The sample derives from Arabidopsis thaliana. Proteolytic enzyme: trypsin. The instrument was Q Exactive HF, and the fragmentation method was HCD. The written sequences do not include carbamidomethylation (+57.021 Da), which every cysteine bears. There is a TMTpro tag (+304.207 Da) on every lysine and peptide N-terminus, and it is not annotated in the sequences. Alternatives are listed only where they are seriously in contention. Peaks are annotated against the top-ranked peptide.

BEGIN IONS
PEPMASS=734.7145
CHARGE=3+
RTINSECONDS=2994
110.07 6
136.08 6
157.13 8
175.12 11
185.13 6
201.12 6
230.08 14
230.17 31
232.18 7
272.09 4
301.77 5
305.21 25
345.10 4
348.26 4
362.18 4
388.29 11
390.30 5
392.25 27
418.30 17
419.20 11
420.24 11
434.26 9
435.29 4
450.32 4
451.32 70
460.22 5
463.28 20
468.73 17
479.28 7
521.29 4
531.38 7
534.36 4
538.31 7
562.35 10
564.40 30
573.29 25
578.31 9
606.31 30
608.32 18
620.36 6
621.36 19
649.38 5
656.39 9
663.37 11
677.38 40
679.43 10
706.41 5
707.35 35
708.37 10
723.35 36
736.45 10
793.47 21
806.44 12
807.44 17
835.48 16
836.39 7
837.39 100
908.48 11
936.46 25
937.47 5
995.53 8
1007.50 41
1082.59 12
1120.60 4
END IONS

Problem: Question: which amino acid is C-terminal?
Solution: K, lysine.

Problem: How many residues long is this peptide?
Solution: Its length is 16 residues.

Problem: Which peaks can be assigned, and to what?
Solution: y1 = 451.32 | y2 = 564.40 | y3 = 679.43 | y4 = 736.45 | y5 = 793.47 | y7 = 995.53 | b1 = 392.25 | b2 = 479.28 | b3 = 608.32 | b4 = 723.35 | b5 = 837.39 | b6 = 936.46 | b7 = 1007.50 | internal AI-CO = 157.13 | internal AI = 185.13 | internal IS = 201.12 | internal DN = 230.08 | internal DGGD = 345.10 | whole tag = 305.21

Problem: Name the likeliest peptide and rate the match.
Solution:
1. SSEDNVAISSDGGDLK [99%]

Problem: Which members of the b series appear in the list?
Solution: b1, b2, b3, b4, b5, b6 and b7.

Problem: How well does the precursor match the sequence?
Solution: Theoretical m/z = 734.7176, thus error = -4.2 ppm.